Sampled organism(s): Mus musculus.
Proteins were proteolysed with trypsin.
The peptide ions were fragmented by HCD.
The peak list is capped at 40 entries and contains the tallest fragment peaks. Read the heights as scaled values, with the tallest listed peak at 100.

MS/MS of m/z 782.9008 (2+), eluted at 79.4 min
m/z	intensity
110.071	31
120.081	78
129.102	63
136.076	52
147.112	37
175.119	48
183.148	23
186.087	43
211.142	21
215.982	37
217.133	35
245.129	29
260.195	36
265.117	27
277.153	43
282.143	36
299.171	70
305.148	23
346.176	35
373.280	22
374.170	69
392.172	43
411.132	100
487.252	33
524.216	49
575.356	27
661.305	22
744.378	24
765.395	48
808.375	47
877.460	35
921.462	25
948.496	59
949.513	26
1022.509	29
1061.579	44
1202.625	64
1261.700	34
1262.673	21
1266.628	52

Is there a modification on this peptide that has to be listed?
Reportable modification: yes; oxidation on M12.

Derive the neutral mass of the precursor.
It is 1563.787 Da, since (m/z − 1.00728) × 2 gives that value.

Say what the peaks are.
175.12 [y1], 661.31 [y6], 808.38 [y7], 921.46 [y8], 1022.51 [y9], 1266.63 [y11], 186.09 [b2], 299.17 [b3], 744.38 [y7-64], 1202.63 [y11-64], 282.14 [b3-17], 346.18 [int PFT], 120.08 [imm F]

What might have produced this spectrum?
QGLPFTIFQGGM(+15.99)PR (prob. 99%)

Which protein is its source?
LLGL scribble cell polarity complex component 2 (Llgl2, Q3TJ91), residues 293 to 306.